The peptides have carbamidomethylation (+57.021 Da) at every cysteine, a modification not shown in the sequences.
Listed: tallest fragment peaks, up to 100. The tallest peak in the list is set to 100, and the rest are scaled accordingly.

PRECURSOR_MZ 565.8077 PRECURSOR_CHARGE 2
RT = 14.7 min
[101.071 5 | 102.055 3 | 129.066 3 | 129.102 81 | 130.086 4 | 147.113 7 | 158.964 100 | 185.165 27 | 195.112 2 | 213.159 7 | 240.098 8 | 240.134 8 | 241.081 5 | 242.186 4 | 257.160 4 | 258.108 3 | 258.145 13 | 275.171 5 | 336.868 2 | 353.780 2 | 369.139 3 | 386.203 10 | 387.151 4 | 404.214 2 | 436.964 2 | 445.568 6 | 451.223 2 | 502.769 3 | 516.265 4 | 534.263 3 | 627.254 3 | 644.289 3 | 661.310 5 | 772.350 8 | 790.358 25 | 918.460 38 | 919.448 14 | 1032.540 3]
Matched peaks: Imm-Q (101.071); Imm-E (102.055); y1-H2O (129.102); y1-NH3 (130.086); y1 (147.113); a2 (185.165); b2 (213.159); y2-H2O (257.160); y2-NH3 (258.145); y2 (275.171); internal EQE-H2O (369.139); y3-H2O (386.203); internal EQE (387.151); y3 (404.214); y7-NH3^2+ (451.223); y8^2+ (516.265); y5-NH3 (644.289); y5 (661.310); y6-H2O (772.350); y6 (790.358); y7 (918.460)
Best candidate: VLKEQEEQK 0.99
PTMs: none
Formula: C48H83N13O18
Precursor error: +2.6 ppm
Explained intensity: 60%
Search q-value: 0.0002
Observed mass: 1129.601 Da
Order not shown by the fragments: Q5-E6

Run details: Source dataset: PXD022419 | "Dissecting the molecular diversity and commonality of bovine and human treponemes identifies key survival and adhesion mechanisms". Sample details: material: cell pellet. The proteins underwent trypsin digestion. Run on Q Exactive.